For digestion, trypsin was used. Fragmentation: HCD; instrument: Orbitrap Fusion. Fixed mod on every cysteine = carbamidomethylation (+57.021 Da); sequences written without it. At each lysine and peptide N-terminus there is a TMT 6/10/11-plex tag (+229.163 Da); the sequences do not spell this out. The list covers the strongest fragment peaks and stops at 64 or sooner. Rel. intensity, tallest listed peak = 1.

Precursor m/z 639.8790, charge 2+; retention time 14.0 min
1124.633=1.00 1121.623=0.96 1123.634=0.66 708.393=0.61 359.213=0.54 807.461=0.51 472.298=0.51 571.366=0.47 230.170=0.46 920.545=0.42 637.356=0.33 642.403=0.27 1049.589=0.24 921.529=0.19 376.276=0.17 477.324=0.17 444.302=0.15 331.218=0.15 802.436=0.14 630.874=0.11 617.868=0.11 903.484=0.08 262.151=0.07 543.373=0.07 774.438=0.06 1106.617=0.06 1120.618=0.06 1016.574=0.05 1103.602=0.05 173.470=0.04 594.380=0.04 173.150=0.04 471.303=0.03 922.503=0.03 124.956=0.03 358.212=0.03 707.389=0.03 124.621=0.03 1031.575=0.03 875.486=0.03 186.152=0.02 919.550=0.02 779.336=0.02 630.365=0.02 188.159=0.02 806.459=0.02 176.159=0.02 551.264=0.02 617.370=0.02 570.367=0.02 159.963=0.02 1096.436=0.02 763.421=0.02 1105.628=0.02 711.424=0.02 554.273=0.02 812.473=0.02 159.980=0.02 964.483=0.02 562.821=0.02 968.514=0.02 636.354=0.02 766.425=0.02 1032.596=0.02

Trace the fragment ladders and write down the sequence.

For precursor m/z 639.8790 and charge 2+: neutral mass 1277.743 Da.

The y ladder begins at 19.018 (water plus a proton) and is read from the C-terminus:
y1 376.276: +357.258 = K(+229.16)
y2 477.324: +101.048 = T
y3 637.356: +160.032 = C(+57.02)
y4 708.393: +71.037 = A
y5 807.461: +99.068 = V
y6 920.545: +113.084 = L/I
Remaining mass between the last y ion and MH+: 358.21 = E with the terminal +229.16

b series, read from the N-terminus, beginning at a proton (1.007):
b1 359.213: +358.206 = E with the terminal +229.16
b2 472.298: +113.085 = L/I
b3 571.366: +99.068 = V
b4 642.403: +71.037 = A
b5 802.436: +160.033 = C(+57.02)
b6 903.484: +101.048 = T
Spacing between the final b ion and MH+ minus water: 357.26 = K(+229.16)

The peptide in the match is EIVACTK, at 1277.742 Da by calculation. These steps cannot tell L from I.

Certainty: 99%
Identified fragments: 708.393 (y4), 359.213 (b1), 807.461 (y5), 472.298 (b2), 571.366 (b3), 230.170 (whole tag), 920.545 (y6), 637.356 (y3), 642.403 (b4), 376.276 (y1), 477.324 (y2), 444.302 (a2), 331.218 (a1), 802.436 (b5), 630.874 (p-18^2+), 903.484 (b6), 543.373 (a3), 774.438 (a5), 875.486 (a6)